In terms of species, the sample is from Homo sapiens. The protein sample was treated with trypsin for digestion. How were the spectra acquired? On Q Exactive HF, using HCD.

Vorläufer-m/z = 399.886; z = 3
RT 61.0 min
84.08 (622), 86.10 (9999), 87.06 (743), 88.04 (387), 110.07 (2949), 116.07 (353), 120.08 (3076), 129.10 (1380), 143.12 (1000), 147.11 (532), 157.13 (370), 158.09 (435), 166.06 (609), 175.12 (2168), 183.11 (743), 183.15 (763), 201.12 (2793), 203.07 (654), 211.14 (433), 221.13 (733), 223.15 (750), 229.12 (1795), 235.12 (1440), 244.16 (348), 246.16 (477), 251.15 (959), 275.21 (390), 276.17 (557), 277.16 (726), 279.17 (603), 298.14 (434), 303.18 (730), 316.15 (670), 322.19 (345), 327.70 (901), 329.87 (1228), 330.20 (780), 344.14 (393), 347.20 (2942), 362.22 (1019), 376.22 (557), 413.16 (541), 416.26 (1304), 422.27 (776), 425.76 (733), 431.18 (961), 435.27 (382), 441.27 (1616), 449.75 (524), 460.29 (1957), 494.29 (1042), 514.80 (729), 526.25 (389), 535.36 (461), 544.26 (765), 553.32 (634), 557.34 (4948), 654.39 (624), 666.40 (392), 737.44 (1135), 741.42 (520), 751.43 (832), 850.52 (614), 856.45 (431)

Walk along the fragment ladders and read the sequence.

The precursor is at m/z 399.886, its charge is 3+, and its neutral mass is 1196.636 Da.

Series: y; read from: C-terminus; start: water plus a proton (19.018):
y1 175.12: +156.10 = R
y2 246.16: +71.04 = A
y3 347.20: +101.04 = T
y4 460.29: +113.09 = L/I
y5 557.34: +97.05 = P
y6 654.39: +97.05 = P
y7 741.42: +87.03 = S
y8 856.45: +115.03 = D
Gap from the last y ion to MH+: 341.19 = a stretch of undetermined residues

b ladder as read from the N-terminus, with a proton (1.007) as the base:
b2 229.12: +228.11 = a gap that could be D + L/I, or E + V, or M + P
b ion 544.26: +315.14 = a gap that could be E + W

Across the two ladders, b 229.12 to the complement of y 856.45: 113.08 = L/I

So far the sequence reads [gap 228.11]LDSPPLTAR, with masses in place of the unread parts. Read L as L or I.

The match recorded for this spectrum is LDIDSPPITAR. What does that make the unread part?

Gap 228.11 -> LD (228.111)
Its calculated mass is 1196.640 Da, and the precursor gives 1196.636.

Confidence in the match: 99%
Fragment assignments: imm. L/I 86.10, imm. D 88.04, y1-17 158.09, y1 175.12, int PI-28 183.15, a2 201.12, int DS 203.07, int PI 211.14, b2 229.12, y2 246.16, y5^2+ 279.17, int IDS 316.15, y6^2+ 327.70, int DID 344.14, y3 347.20, int DIDS 431.18, y4 460.29, b5-18 526.25, b5 544.26, y5 557.34, y6 654.39, y7 741.42, y8 856.45